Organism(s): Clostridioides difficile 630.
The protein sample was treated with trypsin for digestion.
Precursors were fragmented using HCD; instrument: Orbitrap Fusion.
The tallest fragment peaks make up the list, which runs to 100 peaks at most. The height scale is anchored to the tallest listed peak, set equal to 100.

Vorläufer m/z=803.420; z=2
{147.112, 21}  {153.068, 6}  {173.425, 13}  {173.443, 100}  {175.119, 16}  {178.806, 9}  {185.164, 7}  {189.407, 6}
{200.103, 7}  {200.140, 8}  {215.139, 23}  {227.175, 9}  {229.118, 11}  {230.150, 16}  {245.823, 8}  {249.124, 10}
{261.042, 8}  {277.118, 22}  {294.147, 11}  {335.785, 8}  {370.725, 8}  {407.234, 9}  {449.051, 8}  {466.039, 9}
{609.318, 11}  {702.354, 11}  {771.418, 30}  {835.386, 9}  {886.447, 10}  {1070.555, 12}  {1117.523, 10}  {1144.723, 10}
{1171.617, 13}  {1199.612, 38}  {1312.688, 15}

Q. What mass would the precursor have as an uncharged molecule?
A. It comes to 1604.825 Da, via (m/z − 1.00728) × 2.

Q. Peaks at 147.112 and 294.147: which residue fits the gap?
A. Taking the difference yields 147.035, in agreement with methionine (M) with oxidation, residue mass 147.035.

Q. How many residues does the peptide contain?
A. Peptide length = 13 residues.

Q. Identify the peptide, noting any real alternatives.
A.
  FELPRNEALELM(ox)K [99%]

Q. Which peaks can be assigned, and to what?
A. 1199.612 b10, 771.418 precursor-CH4SO++, 277.118 b2, 147.112 y1, 230.150 y2-CH4SO, 1312.688 b11, 1171.617 a10, 1070.555 b9, 294.147 y2, 249.124 a2, 886.447 b7, 407.234 y3